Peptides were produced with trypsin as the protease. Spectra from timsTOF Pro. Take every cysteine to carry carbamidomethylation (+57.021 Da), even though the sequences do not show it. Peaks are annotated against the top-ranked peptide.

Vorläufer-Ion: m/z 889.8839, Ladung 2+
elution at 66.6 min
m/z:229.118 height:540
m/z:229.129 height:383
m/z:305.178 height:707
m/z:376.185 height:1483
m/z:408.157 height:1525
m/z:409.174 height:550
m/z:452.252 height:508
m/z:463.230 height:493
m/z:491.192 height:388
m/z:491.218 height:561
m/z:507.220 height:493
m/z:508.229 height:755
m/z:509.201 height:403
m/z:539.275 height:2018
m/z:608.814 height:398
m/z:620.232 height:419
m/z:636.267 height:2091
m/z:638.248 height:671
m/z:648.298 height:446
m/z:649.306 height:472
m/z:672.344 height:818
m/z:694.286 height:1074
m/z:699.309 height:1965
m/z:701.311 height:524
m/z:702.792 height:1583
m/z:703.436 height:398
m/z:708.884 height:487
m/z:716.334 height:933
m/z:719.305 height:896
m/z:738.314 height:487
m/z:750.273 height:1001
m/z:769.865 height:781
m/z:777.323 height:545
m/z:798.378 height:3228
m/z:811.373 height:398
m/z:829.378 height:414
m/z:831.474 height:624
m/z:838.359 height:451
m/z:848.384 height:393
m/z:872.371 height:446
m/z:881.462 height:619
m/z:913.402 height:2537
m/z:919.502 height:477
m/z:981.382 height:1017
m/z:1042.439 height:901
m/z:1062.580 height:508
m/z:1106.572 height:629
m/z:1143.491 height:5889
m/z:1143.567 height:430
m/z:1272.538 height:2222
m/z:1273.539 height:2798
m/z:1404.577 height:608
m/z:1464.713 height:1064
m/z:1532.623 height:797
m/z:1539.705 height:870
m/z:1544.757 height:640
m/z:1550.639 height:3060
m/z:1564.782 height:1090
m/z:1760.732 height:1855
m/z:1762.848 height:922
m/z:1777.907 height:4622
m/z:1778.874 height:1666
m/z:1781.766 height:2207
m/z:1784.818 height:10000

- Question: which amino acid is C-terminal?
  Lysine (K)

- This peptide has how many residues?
  Peptide length = 15 residues.

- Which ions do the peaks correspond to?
  305.18	y3 +ASK
452.25	y4 +F
539.28	y5 +S
699.31	y6 +C
798.38	y7 +V
913.40	y8 +D
1042.44	y9 +E
1143.49	y10 +T
1272.54	y11 +E
1550.64	y13 +FM
229.12	b2 +VE
376.19	b3 +F
507.22	b4 +M
636.27	b5 +E
981.38	b8 +TED
1532.62	y13-H2O
719.31	b6-H2O
408.16	int EFM
509.20	int FMET
1273.54	y11 13C

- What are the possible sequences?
  #1 VEFMETEDVCSFASK - 0.99